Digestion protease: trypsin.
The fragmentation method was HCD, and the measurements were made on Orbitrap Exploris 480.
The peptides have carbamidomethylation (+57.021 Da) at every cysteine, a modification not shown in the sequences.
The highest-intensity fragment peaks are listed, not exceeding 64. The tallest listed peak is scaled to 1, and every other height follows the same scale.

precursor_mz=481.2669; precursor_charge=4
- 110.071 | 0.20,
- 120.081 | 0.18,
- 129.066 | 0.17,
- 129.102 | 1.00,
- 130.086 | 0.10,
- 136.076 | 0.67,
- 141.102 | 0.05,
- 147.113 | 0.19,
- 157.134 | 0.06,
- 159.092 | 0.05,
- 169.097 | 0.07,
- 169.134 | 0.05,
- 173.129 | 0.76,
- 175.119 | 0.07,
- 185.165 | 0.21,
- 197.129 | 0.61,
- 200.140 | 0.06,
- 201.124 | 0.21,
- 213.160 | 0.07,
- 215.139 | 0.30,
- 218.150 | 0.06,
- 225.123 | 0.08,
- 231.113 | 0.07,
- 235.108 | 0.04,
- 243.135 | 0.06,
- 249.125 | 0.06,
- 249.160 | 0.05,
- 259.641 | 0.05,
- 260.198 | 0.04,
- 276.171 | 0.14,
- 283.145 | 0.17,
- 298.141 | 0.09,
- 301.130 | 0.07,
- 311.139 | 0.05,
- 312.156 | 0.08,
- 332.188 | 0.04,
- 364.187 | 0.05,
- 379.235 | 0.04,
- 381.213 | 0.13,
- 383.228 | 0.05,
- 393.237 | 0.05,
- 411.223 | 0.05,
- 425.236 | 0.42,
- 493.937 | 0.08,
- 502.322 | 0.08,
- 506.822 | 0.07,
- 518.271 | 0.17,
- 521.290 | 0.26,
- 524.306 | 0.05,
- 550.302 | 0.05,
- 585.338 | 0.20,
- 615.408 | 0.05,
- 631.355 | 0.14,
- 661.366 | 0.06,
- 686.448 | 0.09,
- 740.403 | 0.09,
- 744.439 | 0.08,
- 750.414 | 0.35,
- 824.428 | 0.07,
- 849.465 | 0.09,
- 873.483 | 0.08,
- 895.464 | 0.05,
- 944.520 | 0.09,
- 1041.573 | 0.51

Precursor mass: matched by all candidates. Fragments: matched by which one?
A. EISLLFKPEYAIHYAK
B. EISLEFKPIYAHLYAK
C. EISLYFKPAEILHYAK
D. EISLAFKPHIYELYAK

The answer is C.

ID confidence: 99%
Fragment assignments: 110.071 (imm H) | 120.081 (imm F) | 129.102 (y1-H2O) | 130.086 (y1-NH3) | 136.076 (imm Y) | 141.102 (internal PA-CO) | 147.113 (y1) | 169.097 (internal PA) | 200.140 (y2-H2O) | 201.124 (y2-NH3) | 215.139 (a2) | 218.150 (y2) | 225.123 (b2-H2O) | 235.108 (internal YA) | 243.135 (b2) | 259.641 (y4^2+) | 276.171 (internal FK) | 283.145 (internal YF-CO) | 298.141 (internal PAE) | 301.130 (internal HY) | 311.139 (internal YF) | 312.156 (b3-H2O) | 364.187 (y3-NH3) | 381.213 (y3) | 411.223 (internal PAEI) | 425.236 (b4-H2O) | 493.937 (y12^3+) | 518.271 (y4) | 521.290 (y9^2+) | 524.306 (internal PAEIL) | 585.338 (y10^2+) | 631.355 (y5) | 661.366 (internal PAEILH) | 740.403 (y12^2+) | 744.439 (y6) | 873.483 (y7) | 944.520 (y8) | 1041.573 (y9)